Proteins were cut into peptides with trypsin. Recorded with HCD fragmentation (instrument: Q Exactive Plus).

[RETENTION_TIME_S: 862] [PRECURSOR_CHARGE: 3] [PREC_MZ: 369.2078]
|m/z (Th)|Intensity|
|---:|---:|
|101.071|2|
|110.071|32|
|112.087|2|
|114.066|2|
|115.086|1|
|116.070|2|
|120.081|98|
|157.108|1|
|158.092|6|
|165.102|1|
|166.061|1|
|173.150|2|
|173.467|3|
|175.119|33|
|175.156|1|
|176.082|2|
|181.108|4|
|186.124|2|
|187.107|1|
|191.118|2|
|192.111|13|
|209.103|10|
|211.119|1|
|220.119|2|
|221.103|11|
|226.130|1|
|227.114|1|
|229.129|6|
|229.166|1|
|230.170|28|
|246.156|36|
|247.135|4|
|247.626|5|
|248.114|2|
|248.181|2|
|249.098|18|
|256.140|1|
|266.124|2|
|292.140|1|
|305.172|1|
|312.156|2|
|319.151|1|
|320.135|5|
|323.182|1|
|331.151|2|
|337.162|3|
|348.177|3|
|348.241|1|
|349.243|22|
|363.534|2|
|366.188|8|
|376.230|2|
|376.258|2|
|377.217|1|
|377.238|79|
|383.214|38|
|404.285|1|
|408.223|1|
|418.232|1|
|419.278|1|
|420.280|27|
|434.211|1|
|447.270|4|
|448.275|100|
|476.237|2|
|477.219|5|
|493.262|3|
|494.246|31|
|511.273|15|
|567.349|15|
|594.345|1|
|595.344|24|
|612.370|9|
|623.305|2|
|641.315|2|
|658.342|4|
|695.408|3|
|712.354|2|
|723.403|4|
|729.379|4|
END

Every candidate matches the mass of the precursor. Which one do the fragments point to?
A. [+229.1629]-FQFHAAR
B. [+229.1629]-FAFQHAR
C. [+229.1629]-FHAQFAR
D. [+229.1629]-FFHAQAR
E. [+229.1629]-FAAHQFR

B = [+229.1629]-FAFQHAR.

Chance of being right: 0.99
Annotated peaks: imm(Q) at 101.071 | imm(H) at 110.071 | imm(R-NH3) at 112.087 | imm(F) at 120.081 | y1-H2O at 157.108 | y1-NH3 at 158.092 | y1 at 175.119 | internal HA-CO at 181.108 | y3 2+ at 192.111 | internal HA at 209.103 | y5 3+ at 220.119 | y2-NH3 at 229.129 | whole tag at 230.170 | y2 at 246.156 | y4-NH3 2+ at 247.626 | y4 2+ at 256.140 | internal QH at 266.124 | internal QHA at 337.162 | a1 at 349.243 | p-NH3 3+ at 363.534 | y3-NH3 at 366.188 | b1 at 377.238 | y3 at 383.214 | a2 at 420.280 | b2 at 448.275 | y4-H2O at 493.262 | y4-NH3 at 494.246 | y4 at 511.273 | a3 at 567.349 | b3 at 595.344 | y5-NH3 at 641.315 | y5 at 658.342 | a4 at 695.408 | y6-NH3 at 712.354 | b4 at 723.403 | y6 at 729.379